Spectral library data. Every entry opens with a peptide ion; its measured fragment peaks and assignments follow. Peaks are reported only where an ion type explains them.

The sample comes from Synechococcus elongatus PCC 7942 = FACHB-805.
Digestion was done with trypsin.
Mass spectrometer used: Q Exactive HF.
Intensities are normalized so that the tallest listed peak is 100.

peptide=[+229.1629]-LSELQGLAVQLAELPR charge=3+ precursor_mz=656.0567
productMz:112.09, rel_int:6, label:Imm-R-NH3 | productMz:143.12, rel_int:20, label:internal-GL-CO | productMz:157.13, rel_int:4, label:internal-LA-CO | productMz:158.09, rel_int:9, label:y1-NH3
productMz:171.11, rel_int:16, label:internal-GL | productMz:175.12, rel_int:36, label:y1 | productMz:183.15, rel_int:5, label:internal-LP-CO | productMz:185.13, rel_int:8, label:internal-LA
productMz:186.09, rel_int:6, label:internal-QG | productMz:201.09, rel_int:10, label:internal-AE | productMz:211.14, rel_int:4, label:internal-LP | productMz:214.16, rel_int:6, label:internal-LQ-CO
productMz:228.13, rel_int:11, label:internal-VQ | productMz:230.17, rel_int:58, label:whole tag | productMz:242.15, rel_int:15, label:internal-LQ | productMz:255.15, rel_int:32, label:y2-NH3
productMz:272.17, rel_int:35, label:y2 | productMz:296.16, rel_int:5, label:internal-LAE-H2O | productMz:299.17, rel_int:7, label:internal-LQG | productMz:314.17, rel_int:8, label:internal-LAE
productMz:315.26, rel_int:8, label:a1 | productMz:341.22, rel_int:4, label:internal-VQL | productMz:343.25, rel_int:17, label:b1 | productMz:368.23, rel_int:4, label:y3-NH3
productMz:385.26, rel_int:27, label:y3 | productMz:402.29, rel_int:6, label:a2 | productMz:404.74, rel_int:7, label:y7-H2O^2 | productMz:412.28, rel_int:5, label:b2-H2O
productMz:430.29, rel_int:58, label:b2 | productMz:497.27, rel_int:4, label:y4-NH3 | productMz:514.30, rel_int:15, label:y4 | productMz:531.33, rel_int:8, label:a3
productMz:559.33, rel_int:57, label:b3 | productMz:585.34, rel_int:46, label:y5 | productMz:644.42, rel_int:6, label:a4 | productMz:654.40, rel_int:7, label:b4-H2O
productMz:672.41, rel_int:34, label:b4 | productMz:698.42, rel_int:34, label:y6 | productMz:772.48, rel_int:6, label:a5 | productMz:800.47, rel_int:28, label:b5
productMz:808.47, rel_int:4, label:y7-H2O | productMz:809.45, rel_int:14, label:y7-NH3 | productMz:826.48, rel_int:32, label:y7 | productMz:840.47, rel_int:4, label:b6-NH3
productMz:857.49, rel_int:100, label:b6 | productMz:925.55, rel_int:22, label:y8 | productMz:942.58, rel_int:6, label:a7 | productMz:970.58, rel_int:20, label:b7
productMz:996.58, rel_int:21, label:y9 | productMz:1041.61, rel_int:22, label:b8 | productMz:1166.69, rel_int:8, label:y11
P(correct): 99%